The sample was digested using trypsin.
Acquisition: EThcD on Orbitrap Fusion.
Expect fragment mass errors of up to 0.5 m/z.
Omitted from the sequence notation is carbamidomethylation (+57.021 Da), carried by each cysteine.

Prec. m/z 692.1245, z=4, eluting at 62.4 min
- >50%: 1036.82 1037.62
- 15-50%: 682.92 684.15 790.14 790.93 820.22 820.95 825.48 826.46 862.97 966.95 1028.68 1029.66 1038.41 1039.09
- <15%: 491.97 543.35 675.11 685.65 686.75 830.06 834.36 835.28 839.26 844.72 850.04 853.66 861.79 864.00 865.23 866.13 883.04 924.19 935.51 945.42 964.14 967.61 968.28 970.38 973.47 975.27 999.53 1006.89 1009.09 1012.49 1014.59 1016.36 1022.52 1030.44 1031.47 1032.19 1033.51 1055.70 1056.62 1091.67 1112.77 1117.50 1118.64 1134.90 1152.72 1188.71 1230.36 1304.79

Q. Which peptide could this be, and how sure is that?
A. YAGLPWELGLAETHQTLVLNDLRR
Confidence: very likely, 85%

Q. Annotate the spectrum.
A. 543.35 [z4+], 790.14 [z13++], 966.95 [z17++], 834.36 [c7+], 1117.50 [c10+ +LGL], 1112.77 [c20++], 825.48 [z14++ or y21+++]

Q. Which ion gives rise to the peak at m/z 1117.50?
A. At m/z 1117.50 the ion is c10+, which denotes the first 10 residues (YAGLPWELGL), charge 1+.